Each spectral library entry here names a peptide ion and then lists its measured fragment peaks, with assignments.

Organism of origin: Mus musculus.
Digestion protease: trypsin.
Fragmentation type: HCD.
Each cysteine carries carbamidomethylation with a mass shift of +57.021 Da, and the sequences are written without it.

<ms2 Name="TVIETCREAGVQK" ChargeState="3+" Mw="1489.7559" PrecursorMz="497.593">
<mz_array>101.071 102.055 110.072 110.097 112.076 112.113 128.107 129.066 129.102 130.087 136.076 147.113 155.118 157.097 173.129 185.165 201.124 215.139 222.124 228.135 239.150 240.134 243.134 257.161 258.145 275.172 331.198 374.240 431.262 494.748 502.299 524.764 580.280 589.285 637.315 645.828 660.313 675.288 746.362 761.362 774.357 786.320 789.357 804.331 832.399 860.393 874.421 875.404 885.387 889.421 902.416 903.401 917.415 920.426 947.473 988.489 1016.484 1031.462 1048.522 1116.549 1144.542 1160.538 1162.562 1177.566</mz_array>
<intensity_array>0.184 0.030 0.010 0.017 0.010 0.012 0.086 0.020 0.288 0.117 0.011 0.126 0.027 0.025 1.000 0.040 0.172 0.106 0.013 0.012 0.040 0.060 0.064 0.085 0.141 0.040 0.012 0.011 0.019 0.014 0.013 0.048 0.016 0.064 0.022 0.101 0.014 0.021 0.024 0.012 0.031 0.016 0.017 0.035 0.015 0.016 0.013 0.047 0.013 0.013 0.027 0.053 0.101 0.018 0.013 0.127 0.097 0.026 0.038 0.026 0.033 0.010 0.010 0.016</intensity_array>
<assignment>"Imm-Q" "Imm-E" "" "" "" "" "" "int. AG" "y1-H2O" "y1-NH3" "" "y1" "" "int. GV" "a2" "" "b2" "int. IE-CO" "" "int. VQ" "" "" "int. IE" "y2-H2O" "y2-NH3" "y2" "" "y3" "y4" "" "y5" "y9^2" "y10-H2O^2" "y10^2" "y11-NH3^2" "y11^2" "" "" "" "" "" "" "" "" "" "" "" "" "" "" "" "" "" "" "y8" "" "" "" "y9" "" "" "y10-NH3" "" "y10"</assignment>
</ms2>
ID confidence: secure, 99%

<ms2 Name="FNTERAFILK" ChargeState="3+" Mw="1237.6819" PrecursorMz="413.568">
<mz_array>103.055 110.072 120.081 129.103 130.087 147.113 172.077 175.087 217.097 242.186 244.166 245.092 260.197 262.119 337.666 346.180 489.294 537.801 546.315 572.280 577.310 605.305 690.394 691.350 702.322 718.389 719.344 787.412 803.476 804.435 815.406 831.473 832.431 917.522 928.494 945.517</mz_array>
<intensity_array>0.056 0.014 1.000 0.159 0.158 0.183 0.010 0.014 0.067 0.017 0.016 0.021 0.072 0.018 0.011 0.018 0.013 0.015 0.014 0.011 0.012 0.028 0.030 0.025 0.033 0.044 0.060 0.027 0.012 0.057 0.036 0.017 0.055 0.024 0.011 0.018</intensity_array>
<assignment>"" "" "Imm-F" "y1-H2O" "y1-NH3" "y1" "" "" "" "y2-H2O" "" "b2-NH3" "y2" "b2" "" "" "y8^2" "y9-NH3^2" "y9^2" "" "" "" "" "a6" "b6-NH3" "" "b6" "" "" "" "" "" "" "" "" ""</assignment>
</ms2>
ID confidence: secure, 99%

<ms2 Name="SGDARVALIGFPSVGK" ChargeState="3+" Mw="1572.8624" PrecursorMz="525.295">
<mz_array>101.071 102.056 104.053 110.072 115.087 117.066 120.081 129.102 130.065 130.086 136.076 143.118 145.061 147.113 155.081 157.097 157.134 167.082 171.113 173.092 173.129 177.102 183.149 185.092 185.129 185.165 186.124 199.181 204.134 217.136 226.118 244.148 244.166 266.150 284.160 303.202 315.171 341.182 359.193 371.171 371.714 372.223 390.234 398.252 442.245 457.286 469.277 470.240 483.340 487.232 487.287 511.336 558.301 586.293 629.336 634.354 657.331 691.377 742.421 770.415 804.461 855.501 883.501 940.521</mz_array>
<intensity_array>0.094 0.095 0.081 0.186 0.081 0.089 0.902 0.475 0.151 0.203 0.095 0.215 0.089 0.285 0.049 0.108 0.065 0.225 0.076 0.054 0.053 0.124 0.051 0.242 0.097 0.054 0.118 0.084 0.398 0.053 0.110 0.183 0.052 0.183 0.121 0.327 0.098 0.092 0.095 0.064 0.095 0.064 0.188 0.177 0.066 0.050 0.106 0.103 0.121 0.162 1.000 0.155 0.057 0.104 0.119 0.113 0.571 0.422 0.487 0.803 0.066 0.061 0.050 0.242</intensity_array>
<assignment>"" "" "" "" "" "a2" "Imm-F" "y1-H2O" "" "y1-NH3" "" "int. VA-CO" "b2" "y1" "" "int. VG" "int. AL-CO" "int. PS-H2O" "int. VA" "" "" "" "" "int. PS" "int. AL" "" "y2-H2O" "" "y2" "" "" "y5^2" "" "int. PSV-H2O" "int. PSV" "y3" "" "int. PSVG" "" "" "" "y4-H2O" "y4" "int. ARVA" "" "" "y5-H2O" "" "" "" "y5" "" "a6" "b6" "a7" "y6" "b7" "y7" "a8" "b8" "y8" "a9" "b9" "b10"</assignment>
</ms2>
ID confidence: secure, 99%